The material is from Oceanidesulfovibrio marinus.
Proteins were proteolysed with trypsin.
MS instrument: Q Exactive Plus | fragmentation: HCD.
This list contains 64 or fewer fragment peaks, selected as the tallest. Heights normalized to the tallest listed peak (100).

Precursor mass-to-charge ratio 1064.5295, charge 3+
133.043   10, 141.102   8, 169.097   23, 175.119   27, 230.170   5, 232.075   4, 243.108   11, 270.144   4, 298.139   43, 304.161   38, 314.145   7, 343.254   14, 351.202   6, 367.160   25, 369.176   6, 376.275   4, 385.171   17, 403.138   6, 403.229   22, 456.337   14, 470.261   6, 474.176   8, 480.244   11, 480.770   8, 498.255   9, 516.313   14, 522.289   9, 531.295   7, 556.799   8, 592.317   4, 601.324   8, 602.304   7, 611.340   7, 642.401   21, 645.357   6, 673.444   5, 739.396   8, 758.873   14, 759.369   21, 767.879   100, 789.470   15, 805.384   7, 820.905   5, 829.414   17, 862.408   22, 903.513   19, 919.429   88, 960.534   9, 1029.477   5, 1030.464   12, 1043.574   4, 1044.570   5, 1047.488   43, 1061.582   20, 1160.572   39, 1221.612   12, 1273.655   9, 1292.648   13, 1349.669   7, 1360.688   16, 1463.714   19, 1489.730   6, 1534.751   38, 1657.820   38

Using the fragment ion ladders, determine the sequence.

Since the precursor at m/z 1064.5295 has charge 3+, its neutral mass is 3190.567 Da.

y fragments, read from the C-terminus, starting with one water and one proton (19.018):
y1 175.119: +156.101 = R
y2 304.161: +129.042 = E
y3 403.229: +99.068 = V
y4 516.313: +113.084 = L/I
y5 645.357: +129.044 = E
y6 805.384: +160.027 = C(+57.02)
y7 862.408: +57.024 = G
y8 919.429: +57.021 = G
y9 1047.488: +128.059 = Q
y10 1160.572: +113.084 = L/I
y11 1273.655: +113.083 = L/I
y12 1360.688: +87.033 = S
y13 1489.730: +129.042 = E
y15 1657.820: +168.090 = a gap that could be A + P
Between the last y ion and the whole peptide (MH+): 1533.75 = residues not identified by this step

b ladder, read from the N-terminal end, beginning with a proton (1.007):
b1 343.254: +342.247 = L/I with the terminal +229.16
b2 456.337: +113.083 = L/I
b? 642.401: +186.064 = a gap that could be W, or A + D, or E + G
b? 789.470: +147.069 = F
b? 903.513: +114.043 = N
b? 960.534: +57.021 = G
b? 1061.582: +101.048 = T
b? 1221.612: +160.030 = C(+57.02)
b? 1292.648: +71.036 = A
b? 1349.669: +57.021 = G
b? 1463.714: +114.045 = N
b? 1534.751: +71.037 = A

These singly charged ions give only part of the sequence: [+229.1629]-LL<gap 186.064>FNGTC[+57.0215]AGNA<gap 168.090>ESLLQGGC[+57.0215]ELVER. Leu and Ile weigh the same, so both are written L.

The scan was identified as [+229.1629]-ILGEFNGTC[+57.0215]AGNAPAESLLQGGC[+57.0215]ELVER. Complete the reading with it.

Gap 186.064 -> GE (186.064)
Gap 168.090 -> PA (168.090)
Peptide mass: 3190.559 Da (calculated).

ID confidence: near certain, 99%
Assignments:
- immonium C(cam), 133.043
- internal AP-CO, 141.102
- internal AP, 169.097
- y1, 175.119
- tag ion, 230.170
- internal C[+57.0215]A, 232.075
- internal AGN, 243.108
- internal PAE, 298.139
- y2, 304.161
- internal AGNA, 314.145
- b1, 343.254
- internal APAE, 369.176
- internal PAES, 385.171
- internal C[+57.0215]AGN, 403.138
- y3, 403.229
- b2, 456.337
- internal PAESL, 498.255
- y4, 516.313
- internal PAESLL, 611.340
- b4, 642.401
- y5, 645.357
- b5, 789.470
- y6, 805.384
- y15-NH3++, 820.905
- y15++, 829.414
- y7, 862.408
- b6, 903.513
- y8, 919.429
- b7, 960.534
- y9-H2O, 1029.477
- y9-NH3, 1030.464
- b8-H2O, 1043.574
- b8-H2O isotope, 1044.570
- y9, 1047.488
- b8, 1061.582
- y10, 1160.572
- b9, 1221.612
- y11, 1273.655
- b10, 1292.648
- b11, 1349.669
- y12, 1360.688
- b12, 1463.714
- y13, 1489.730
- b13, 1534.751
- y15, 1657.820